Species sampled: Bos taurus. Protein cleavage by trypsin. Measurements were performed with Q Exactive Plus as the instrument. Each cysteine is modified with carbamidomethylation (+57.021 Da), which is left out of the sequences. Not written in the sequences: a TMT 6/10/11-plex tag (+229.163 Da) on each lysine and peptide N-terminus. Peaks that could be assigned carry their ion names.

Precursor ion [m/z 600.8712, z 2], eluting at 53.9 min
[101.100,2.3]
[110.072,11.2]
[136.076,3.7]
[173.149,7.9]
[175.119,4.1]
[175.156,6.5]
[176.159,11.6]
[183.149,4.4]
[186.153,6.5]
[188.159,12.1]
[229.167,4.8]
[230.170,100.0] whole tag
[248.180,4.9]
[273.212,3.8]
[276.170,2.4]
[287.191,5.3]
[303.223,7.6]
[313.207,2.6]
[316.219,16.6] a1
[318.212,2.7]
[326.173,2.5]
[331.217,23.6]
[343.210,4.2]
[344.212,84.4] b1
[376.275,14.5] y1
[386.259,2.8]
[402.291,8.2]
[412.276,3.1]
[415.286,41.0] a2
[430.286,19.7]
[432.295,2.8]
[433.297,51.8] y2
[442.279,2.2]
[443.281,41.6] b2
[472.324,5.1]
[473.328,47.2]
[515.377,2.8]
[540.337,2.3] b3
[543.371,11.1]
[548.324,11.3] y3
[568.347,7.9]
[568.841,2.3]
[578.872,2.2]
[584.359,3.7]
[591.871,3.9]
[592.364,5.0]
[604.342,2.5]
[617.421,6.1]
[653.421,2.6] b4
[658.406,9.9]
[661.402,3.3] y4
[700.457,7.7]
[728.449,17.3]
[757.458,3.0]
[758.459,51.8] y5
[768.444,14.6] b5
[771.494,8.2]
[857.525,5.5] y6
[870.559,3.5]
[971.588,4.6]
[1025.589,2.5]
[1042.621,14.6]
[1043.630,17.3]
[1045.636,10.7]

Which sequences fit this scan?
NVPIDGK (firm)

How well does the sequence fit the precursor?
The m/z should be 600.8713 in theory, so the error is -0.1 ppm.